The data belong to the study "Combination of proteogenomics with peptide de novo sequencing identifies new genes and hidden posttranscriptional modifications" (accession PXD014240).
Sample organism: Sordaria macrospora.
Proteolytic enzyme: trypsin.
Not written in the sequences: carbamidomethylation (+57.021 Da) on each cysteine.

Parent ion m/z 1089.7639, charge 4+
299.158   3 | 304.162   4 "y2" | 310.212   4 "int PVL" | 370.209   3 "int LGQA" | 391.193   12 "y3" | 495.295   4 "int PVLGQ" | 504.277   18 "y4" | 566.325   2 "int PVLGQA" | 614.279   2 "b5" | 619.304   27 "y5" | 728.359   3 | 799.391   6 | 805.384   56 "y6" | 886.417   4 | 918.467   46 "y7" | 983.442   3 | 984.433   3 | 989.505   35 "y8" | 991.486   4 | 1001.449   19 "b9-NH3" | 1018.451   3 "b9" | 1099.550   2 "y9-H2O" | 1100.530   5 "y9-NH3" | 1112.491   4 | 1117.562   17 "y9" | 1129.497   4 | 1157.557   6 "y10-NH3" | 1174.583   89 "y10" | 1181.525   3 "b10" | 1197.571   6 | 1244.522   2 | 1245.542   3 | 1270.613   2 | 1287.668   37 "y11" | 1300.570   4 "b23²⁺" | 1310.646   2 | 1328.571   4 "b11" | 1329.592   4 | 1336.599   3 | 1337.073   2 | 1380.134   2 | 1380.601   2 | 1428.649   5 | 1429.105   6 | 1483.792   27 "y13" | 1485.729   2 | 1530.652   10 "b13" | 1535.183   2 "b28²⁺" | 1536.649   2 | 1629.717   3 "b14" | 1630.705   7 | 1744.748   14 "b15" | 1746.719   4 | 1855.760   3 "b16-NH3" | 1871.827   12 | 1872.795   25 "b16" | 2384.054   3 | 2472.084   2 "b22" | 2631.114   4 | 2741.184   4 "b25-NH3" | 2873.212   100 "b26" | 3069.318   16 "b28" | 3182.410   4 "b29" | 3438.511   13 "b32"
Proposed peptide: IEEQNLN[Ammonia-loss]GHYFSDVDQPGKETSQASDPVLGQALWDLSER
Match probability: 65%
Next best: none